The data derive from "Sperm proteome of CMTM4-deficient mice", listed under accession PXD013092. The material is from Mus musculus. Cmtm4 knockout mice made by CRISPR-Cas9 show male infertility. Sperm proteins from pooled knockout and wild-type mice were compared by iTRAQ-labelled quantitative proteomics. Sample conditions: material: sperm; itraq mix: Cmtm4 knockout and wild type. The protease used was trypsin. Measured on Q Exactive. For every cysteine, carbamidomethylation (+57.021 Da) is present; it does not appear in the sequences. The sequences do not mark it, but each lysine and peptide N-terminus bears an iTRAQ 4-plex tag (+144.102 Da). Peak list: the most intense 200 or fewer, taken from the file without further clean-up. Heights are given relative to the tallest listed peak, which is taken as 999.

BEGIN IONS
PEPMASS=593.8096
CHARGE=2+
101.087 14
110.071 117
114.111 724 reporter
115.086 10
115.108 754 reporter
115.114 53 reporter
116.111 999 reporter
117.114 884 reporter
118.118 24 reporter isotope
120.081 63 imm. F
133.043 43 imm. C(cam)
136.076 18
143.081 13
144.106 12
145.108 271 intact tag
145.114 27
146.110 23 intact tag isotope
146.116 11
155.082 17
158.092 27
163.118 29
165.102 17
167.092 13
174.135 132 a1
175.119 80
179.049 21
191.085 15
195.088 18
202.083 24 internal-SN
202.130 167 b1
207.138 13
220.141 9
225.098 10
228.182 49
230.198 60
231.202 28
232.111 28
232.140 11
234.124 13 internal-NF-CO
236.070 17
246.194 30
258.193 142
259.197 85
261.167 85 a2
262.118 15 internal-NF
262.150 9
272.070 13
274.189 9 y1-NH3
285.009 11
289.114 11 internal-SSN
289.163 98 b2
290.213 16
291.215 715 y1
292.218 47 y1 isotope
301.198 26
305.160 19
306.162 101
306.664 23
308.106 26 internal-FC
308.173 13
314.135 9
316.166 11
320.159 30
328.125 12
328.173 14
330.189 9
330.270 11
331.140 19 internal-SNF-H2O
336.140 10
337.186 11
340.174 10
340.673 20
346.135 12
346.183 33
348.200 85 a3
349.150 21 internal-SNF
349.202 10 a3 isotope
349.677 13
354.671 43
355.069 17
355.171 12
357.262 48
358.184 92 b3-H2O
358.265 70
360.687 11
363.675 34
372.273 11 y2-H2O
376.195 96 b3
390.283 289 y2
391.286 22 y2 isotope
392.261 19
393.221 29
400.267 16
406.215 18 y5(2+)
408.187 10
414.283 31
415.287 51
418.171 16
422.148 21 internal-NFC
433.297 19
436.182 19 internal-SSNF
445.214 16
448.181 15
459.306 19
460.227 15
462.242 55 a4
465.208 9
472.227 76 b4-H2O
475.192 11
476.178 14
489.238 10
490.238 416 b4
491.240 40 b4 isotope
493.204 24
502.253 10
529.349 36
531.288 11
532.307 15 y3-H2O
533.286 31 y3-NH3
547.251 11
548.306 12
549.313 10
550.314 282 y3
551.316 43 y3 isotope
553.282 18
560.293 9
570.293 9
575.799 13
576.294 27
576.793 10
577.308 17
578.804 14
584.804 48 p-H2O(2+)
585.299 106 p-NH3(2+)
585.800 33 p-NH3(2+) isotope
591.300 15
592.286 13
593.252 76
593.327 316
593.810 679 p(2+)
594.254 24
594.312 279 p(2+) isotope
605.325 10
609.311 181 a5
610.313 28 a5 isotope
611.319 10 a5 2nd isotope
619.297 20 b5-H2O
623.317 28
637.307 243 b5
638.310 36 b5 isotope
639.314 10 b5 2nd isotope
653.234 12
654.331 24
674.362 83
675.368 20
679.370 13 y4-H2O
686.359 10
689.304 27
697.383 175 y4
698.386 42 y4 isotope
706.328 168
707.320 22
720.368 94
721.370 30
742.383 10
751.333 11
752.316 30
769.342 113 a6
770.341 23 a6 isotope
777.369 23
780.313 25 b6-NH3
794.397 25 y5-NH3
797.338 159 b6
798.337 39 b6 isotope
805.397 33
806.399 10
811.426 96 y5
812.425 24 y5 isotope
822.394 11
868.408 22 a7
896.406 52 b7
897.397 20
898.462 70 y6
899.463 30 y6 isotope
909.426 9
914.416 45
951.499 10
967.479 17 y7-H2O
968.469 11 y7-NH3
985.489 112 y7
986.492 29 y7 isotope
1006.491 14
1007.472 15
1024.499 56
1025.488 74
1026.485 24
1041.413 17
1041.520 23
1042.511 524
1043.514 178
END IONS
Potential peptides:
- GSSNFCVK, probability 99%
Chemical formula: C45[13C]6H83N13[15N]2O15S
Calculated mass: 1185.6056 Da
Mass error: -0.8 ppm
Matched intensity: 69%
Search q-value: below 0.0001
Protein: S-adenosylhomocysteine hydrolase-like protein 1 (Ahcyl1, Q80SW1)
Location: 101-108
Species: Mus musculus
Neutral mass: 1185.605 Da
Residues the ladder does not order: none